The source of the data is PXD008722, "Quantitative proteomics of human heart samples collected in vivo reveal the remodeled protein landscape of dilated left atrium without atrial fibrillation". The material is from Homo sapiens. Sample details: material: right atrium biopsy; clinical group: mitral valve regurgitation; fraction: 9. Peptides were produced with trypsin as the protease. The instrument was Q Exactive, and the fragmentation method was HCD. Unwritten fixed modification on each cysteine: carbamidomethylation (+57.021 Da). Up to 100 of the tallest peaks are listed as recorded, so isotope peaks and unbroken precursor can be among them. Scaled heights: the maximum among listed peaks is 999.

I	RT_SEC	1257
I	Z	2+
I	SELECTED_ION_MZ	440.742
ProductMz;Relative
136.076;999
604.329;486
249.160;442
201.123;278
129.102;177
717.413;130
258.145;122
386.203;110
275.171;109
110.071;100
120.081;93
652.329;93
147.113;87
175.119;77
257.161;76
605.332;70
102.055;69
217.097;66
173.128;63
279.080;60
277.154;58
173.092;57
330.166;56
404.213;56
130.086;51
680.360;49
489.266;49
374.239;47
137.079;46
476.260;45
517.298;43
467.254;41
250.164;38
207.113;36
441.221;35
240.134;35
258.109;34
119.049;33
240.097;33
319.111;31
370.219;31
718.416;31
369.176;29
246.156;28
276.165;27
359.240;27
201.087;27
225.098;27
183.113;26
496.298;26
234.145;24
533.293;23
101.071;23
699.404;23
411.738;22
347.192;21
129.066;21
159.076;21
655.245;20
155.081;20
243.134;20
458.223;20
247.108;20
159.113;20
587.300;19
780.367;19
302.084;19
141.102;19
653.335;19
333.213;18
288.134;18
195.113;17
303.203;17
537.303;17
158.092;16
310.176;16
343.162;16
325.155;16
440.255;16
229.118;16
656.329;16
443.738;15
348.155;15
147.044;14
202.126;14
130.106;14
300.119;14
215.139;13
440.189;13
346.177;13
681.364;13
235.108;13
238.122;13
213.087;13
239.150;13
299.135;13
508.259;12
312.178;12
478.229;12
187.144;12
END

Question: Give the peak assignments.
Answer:
ion	m/z
imm Q	101.07
imm E	102.06
y1-H2O	129.10
y1-NH3	130.09
y1-H2O isotope	130.11
imm Y	136.08
imm Y isotope	137.08
y1	147.11
int(LS-CO)	173.13
int(LS-H2O)	183.11
int(LS)	201.12
int(LS) isotope	202.13
int(LE-CO)	215.14
int(EQ-H2O)	240.10
int(LE)	243.13
a2	249.16
a2 isotope	250.16
y2-H2O	257.16
int(EQ)	258.11
y2-NH3	258.15
y2	275.17
b2	277.15
int(SLE)	330.17
b3-H2O	346.18
y3-H2O	386.20
y3	404.21
int(SLEQ)	458.22
y4	517.30
y5-NH3	587.30
y5	604.33
y5 isotope	605.33
y6-H2O	699.40
y6	717.41
y6 isotope	718.42

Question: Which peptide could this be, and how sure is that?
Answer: YLSLEQK, probability 99%

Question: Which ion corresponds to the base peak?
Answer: The peak at m/z 136.076 comes from imm Y, that is, the immonium ion of tyrosine.

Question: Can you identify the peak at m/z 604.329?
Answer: Assignment for m/z 604.329: y5, i.e. the last 5 residues (SLEQK), charge 1+.